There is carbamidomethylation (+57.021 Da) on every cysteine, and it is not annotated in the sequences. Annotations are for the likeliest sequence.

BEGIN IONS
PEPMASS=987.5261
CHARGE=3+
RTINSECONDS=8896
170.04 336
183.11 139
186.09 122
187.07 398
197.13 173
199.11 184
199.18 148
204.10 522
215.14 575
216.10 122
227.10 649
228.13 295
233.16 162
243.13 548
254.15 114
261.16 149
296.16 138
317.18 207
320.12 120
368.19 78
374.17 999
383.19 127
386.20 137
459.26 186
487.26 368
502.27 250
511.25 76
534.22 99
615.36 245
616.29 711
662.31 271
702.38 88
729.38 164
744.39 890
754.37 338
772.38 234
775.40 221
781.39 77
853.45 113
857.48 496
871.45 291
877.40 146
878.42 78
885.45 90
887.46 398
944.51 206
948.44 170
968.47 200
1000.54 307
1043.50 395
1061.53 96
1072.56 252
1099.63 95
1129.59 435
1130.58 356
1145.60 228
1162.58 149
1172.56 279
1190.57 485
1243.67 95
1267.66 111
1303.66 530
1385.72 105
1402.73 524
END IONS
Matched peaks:
| m/z | ion |
|---|---|
| 204.10 | y2 +NA |
| 317.18 | y3 +I |
| 944.51 | y27+++ |
| 243.13 | b2 +EL |
| 772.38 | b7 |
| 186.09 | y2-H2O |
| 187.07 | y2-NH3 |
| 296.16 | b3-H2O |
| 383.19 | b4-H2O |
| 511.25 | b5-H2O |
| 754.37 | b7-H2O |
| 215.14 | a2 |
| 744.39 | a7 |
First choice: ELASQKDLDGFLVGGASLKPEFIDIINA
Match confidence: 60%

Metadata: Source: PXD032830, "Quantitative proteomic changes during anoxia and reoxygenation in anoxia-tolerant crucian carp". Sample details: organism: Carassius carassius. The enzyme used for digestion was trypsin. Instrument of acquisition: Q Exactive.